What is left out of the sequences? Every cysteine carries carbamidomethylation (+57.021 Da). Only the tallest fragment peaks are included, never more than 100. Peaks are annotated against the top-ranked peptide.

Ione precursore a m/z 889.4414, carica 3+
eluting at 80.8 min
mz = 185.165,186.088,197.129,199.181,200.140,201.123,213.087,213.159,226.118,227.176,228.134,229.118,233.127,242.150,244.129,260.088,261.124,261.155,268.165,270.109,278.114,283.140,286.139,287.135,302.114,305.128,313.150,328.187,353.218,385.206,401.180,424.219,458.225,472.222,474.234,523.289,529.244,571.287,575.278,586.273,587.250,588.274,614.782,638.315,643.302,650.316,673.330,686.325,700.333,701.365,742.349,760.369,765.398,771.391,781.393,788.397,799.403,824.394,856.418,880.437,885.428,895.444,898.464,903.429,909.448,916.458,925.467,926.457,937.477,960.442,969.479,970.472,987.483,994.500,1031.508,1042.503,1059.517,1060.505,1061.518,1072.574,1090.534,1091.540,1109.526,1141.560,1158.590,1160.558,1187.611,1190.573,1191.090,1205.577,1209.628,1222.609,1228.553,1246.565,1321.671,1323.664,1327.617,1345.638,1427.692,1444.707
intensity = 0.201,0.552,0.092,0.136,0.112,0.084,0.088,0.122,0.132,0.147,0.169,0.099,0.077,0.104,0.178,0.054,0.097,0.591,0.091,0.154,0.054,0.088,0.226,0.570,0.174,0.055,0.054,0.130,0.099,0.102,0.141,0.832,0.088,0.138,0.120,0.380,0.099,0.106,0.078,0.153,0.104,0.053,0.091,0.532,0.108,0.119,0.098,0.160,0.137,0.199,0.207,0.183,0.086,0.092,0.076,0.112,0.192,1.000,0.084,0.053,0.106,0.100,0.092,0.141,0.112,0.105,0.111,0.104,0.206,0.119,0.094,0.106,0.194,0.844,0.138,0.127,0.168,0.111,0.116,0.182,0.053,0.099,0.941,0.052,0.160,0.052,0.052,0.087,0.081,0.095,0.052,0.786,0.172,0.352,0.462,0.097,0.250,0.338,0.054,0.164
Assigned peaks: 261.155 = y2 +NK; 424.219 = y3 +Y; 523.289 = y4 +V; 638.315 = y5 +D; 824.394 = y6 +W; 937.477 = y7 +L; 994.500 = y8 +G; 1109.526 = y9 +D; 1222.609 = y10 +L; 1321.671 = y11 +V; 186.088 = b2 +GQ; 287.135 = b3 +T; 760.369 = b8; 987.483 = b10 +NL; 1246.565 = b13 +SDG; 1345.638 = b14 +V; 1444.707 = b15 +V; 244.129 = y2-NH3; 1205.577 = y10-NH3; 270.109 = b3-NH3; 529.244 = b5-H2O; 587.250 = b6-NH3; 742.349 = b8-H2O; 969.479 = b10-H2O; 970.472 = b10-NH3; 1228.553 = b13-H2O; 1327.617 = b14-H2O; 1427.692 = b15-NH3; 185.165 = internal VL-CO; 200.140 = internal NL-CO; 201.123 = internal LS; 213.159 = internal VL; 228.134 = internal NL; 229.118 = internal LD; 233.127 = internal PY-CO; 260.088 = internal SDG; 261.124 = internal PY; 278.114 = internal YN; 286.139 = internal LDG; 302.114 = internal WD; 328.187 = internal VLD; 385.206 = internal VLDG; 401.180 = internal WDV; 472.222 = internal DGLW; 474.234 = internal PYGGV; 588.274 = internal PYGGVN
Peptide call: GQTPYGGVNLSDGVVLDGLWDVYNK
Posterior probability: 0.99
Other contenders: none close
Calculated mass: 2665.3024 Da; Error: -0.0 ppm; Intensity explained: 69%; Bond coverage: 15 of 24; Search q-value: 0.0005; From protein: acetyl-CoA C-acetyltransferase (PSYICH_LOCUS9328, A0A9P0CYT3); Neutral mass: 2665.302 Da

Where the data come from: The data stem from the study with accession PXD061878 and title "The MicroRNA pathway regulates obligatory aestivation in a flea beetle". The sample originates from Psylliodes chrysocephalus. Enzymatic digestion was performed using trypsin. MS instrument: Q Exactive | fragmentation: HCD.